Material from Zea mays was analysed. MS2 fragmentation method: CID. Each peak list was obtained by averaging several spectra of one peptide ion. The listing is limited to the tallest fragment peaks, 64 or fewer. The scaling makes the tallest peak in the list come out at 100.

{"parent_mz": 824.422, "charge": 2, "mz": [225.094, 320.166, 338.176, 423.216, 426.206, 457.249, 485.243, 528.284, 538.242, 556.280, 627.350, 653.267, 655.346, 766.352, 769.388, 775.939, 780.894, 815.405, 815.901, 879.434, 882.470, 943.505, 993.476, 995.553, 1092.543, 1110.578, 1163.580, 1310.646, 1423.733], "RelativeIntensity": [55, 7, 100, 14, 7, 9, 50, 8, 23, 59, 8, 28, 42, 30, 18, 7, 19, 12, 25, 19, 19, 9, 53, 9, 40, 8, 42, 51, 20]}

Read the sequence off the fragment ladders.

The precursor ion (m/z 824.422, charge 2+) has a neutral mass of 1646.829 Da.

y ions: C-terminus first, starting mass water plus a proton (19.018):
y? 423.216: +404.198 = a gap, left open
y? 538.242: +115.026 = D
y? 653.267: +115.025 = D
y? 766.352: +113.085 = L/I
y? 879.434: +113.082 = L/I
y? 993.476: +114.042 = N
y? 1092.543: +99.067 = V
y? 1163.580: +71.037 = A
y? 1310.646: +147.066 = F
y? 1423.733: +113.087 = L/I
Going from the last y ion to the whole peptide (MH+): 224.10 = a gap (could be H + S, in either order)

We read the b series from the N-terminus, starting from a proton (1.007):
b2 225.094: +224.087 = a gap (could be H + S, in either order)
b3 338.176: +113.082 = L/I
b4 485.243: +147.067 = F
b5 556.280: +71.037 = A
b6 655.346: +99.066 = V
b7 769.388: +114.042 = N
b8 882.470: +113.082 = L/I
b9 995.553: +113.083 = L/I
b10 1110.578: +115.025 = D

That gives {224.087}LFAVNLLDD{404.198}; these steps do not settle the rest. Mass does not tell L from I, so L stands for either.

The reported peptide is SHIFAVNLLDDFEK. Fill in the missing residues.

SH weighs 224.091, for the gap of 224.087.
FEK weighs 404.206, for the gap of 404.198.
Calculated mass 1646.830 Da; observed 1646.829 Da.

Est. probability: 0.99
Peak annotations:
- b2, 225.094
- b3-H2O, 320.166
- b3, 338.176
- y3, 423.216
- a4, 457.249
- b4, 485.243
- a5, 528.284
- y4, 538.242
- b5, 556.280
- a6, 627.350
- y5, 653.267
- b6, 655.346
- y6, 766.352
- b7, 769.388
- y13++, 780.894
- parent-H2O++, 815.405
- parent-NH3++, 815.901
- y7, 879.434
- b8, 882.470
- y8, 993.476
- b9, 995.553
- y9, 1092.543
- b10, 1110.578
- y10, 1163.580
- y11, 1310.646
- y12, 1423.733